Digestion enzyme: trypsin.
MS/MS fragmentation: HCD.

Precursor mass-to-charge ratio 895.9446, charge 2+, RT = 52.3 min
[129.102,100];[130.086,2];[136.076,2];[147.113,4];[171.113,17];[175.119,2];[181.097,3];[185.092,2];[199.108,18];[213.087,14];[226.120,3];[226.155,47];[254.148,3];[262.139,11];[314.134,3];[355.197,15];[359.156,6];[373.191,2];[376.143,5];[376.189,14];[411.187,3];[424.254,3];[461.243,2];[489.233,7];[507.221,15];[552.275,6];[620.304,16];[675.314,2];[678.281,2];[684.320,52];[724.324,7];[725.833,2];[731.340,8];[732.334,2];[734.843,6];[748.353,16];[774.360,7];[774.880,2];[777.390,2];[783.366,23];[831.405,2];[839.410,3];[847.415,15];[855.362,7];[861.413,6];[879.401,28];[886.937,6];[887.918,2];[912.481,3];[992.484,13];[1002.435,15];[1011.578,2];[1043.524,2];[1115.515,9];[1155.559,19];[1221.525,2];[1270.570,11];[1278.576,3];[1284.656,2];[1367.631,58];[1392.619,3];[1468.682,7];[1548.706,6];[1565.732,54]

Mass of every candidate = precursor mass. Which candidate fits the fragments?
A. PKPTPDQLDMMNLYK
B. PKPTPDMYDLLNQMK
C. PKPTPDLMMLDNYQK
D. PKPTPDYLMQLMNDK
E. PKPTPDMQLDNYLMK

Answer: D
Match counts for b and y ions: 12 for A, 12 for B, 14 for C, 22 for D and 12 for E.

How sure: confident
Assigned peaks:
y1-H2O	129.102
y1-NH3	130.086
imm. Y	136.076
y1	147.113
PT-CO internal	171.113
PT-H2O internal	181.097
PD-CO internal	185.092
PT internal	199.108
PD internal	213.087
b2	226.155
y2	262.139
TPD internal	314.134
y3-NH3	359.156
LMQ internal	373.191
y3	376.189
PTPD internal	411.187
b4	424.254
PDYL internal	489.233
y4	507.221
y5	620.304
y11-H2O++	675.314
y11++	684.320
y12-H2O++	725.833
y6-NH3	731.340
y12++	734.843
y6	748.353
y13-H2O++	774.360
y13++	783.366
y14++	847.415
y7	879.401
precursor-H2O++	886.937
b8	912.481
y8	992.484
b9	1043.524
y9	1155.559
y10	1270.570
b11	1284.656
y11	1367.631
y12	1468.682
y13-NH3	1548.706
y13	1565.732